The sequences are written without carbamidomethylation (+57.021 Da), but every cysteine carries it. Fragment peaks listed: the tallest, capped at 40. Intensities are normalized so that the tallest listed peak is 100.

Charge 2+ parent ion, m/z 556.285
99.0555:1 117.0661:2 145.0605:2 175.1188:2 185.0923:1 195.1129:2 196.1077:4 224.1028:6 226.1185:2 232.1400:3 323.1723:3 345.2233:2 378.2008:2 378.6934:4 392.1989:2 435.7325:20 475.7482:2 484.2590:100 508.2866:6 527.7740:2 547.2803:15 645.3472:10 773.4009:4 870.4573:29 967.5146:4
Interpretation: GSPPQHYIGR (prob. 0.99)
Mods: none
Monoisotopic mass: 1110.5570 Da
Intensity explained: 96%
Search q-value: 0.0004
Residues whose order the peaks leave open: none
Assigned peaks:
175.1188 y1
232.1400 y2
345.2233 y3
508.2866 y4
645.3472 y5
773.4009 y6
870.4573 y7
435.7325 y7²⁺
967.5146 y8
484.2590 y8²⁺
527.7740 y9²⁺
145.0605 b2
378.6934 y6-NH3²⁺
475.7482 y8-NH3²⁺
224.1028 b3-H2O
117.0661 a2
547.2803 precursor-H2O²⁺
185.0923 int SP
195.1129 int PP
226.1185 int PQ
323.1723 int PPQ

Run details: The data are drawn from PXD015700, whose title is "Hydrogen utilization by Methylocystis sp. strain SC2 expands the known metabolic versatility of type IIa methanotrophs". Species of origin: Methylocystis hydrogenophila. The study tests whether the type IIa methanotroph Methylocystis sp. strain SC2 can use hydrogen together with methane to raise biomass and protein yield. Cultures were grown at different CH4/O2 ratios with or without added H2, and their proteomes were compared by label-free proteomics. The sample: strain: SC2; material: cells. Cleaved with trypsin. What were the spectra measured on? Q Exactive.